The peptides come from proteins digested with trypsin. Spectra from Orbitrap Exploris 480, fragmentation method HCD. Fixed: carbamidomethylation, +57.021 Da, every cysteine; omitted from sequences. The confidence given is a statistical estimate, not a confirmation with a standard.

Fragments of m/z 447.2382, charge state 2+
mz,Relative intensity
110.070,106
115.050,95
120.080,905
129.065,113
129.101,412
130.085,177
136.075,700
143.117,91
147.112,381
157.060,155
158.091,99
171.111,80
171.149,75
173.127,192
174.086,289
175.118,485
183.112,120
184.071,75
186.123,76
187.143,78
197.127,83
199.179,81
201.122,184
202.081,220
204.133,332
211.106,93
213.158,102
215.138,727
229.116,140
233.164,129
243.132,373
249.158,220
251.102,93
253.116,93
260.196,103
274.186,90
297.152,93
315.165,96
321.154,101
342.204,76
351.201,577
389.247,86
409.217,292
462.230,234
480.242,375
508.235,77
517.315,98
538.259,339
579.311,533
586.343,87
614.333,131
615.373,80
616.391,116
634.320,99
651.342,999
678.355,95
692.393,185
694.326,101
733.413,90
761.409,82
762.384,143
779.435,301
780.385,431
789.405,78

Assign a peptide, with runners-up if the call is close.
NSLVEFGK [0.99]

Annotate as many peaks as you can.
immonium F (120.080); y1-H2O (129.101); y1-NH3 (130.085); y1 (147.112); a2 (174.086); b2-H2O (184.071); y2-H2O (186.123); b2 (202.081); y2 (204.133); b3-H2O (297.152); b3 (315.165); y3 (351.201); y4-H2O (462.230); y4 (480.242); y5 (579.311); y6 (692.393); y7-H2O (761.409)